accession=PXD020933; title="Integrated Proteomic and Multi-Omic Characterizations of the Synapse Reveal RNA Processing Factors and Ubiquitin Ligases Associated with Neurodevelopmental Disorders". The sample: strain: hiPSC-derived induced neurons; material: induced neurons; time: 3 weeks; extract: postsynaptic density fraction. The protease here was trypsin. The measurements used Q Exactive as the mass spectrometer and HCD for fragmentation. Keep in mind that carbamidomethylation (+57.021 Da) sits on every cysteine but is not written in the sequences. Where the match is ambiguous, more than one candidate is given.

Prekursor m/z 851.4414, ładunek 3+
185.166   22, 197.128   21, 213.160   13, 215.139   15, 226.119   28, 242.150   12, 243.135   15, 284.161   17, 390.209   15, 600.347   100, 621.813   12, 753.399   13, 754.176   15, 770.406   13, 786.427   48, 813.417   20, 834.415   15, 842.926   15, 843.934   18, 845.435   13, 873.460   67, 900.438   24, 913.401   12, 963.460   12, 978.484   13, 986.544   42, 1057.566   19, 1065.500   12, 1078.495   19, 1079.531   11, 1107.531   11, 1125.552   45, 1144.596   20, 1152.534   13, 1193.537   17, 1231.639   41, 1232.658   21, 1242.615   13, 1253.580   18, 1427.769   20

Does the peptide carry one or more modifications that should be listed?
The answer is no.

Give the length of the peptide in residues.
25 residues long.

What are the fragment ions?
y(4)	390.209
y(6) +PI	600.347
y(7) +W	786.427
y(8) +S	873.460
y(9) +L	986.544
y(10) +A	1057.566
y(11) +S	1144.596
y(12) +S	1231.639
y(14) +PV	1427.769
b(2) +IV	213.160
b(8)	813.417
b(9) +S	900.438
b(11) +PQ	1125.552
b(11)-H2O	1107.531
a(2)	185.166
precursor-H2O+++	845.435
PV internal	197.128
IT internal	215.139
PQ internal	226.119
PVS internal	284.161

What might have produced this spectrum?
IVSAGEQQSPQPVSSALSWPITGGR
Conf.: firm

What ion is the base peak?
m/z 600.347 represents y(6), namely the last 6 residues (PITGGR), charge 1+.

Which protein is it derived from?
Lethal(2) giant larvae protein homolog 1 (LLGL1, Q15334, Homo sapiens), residues 412 to 436.

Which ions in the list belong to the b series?
b2, b8, b9 and b11.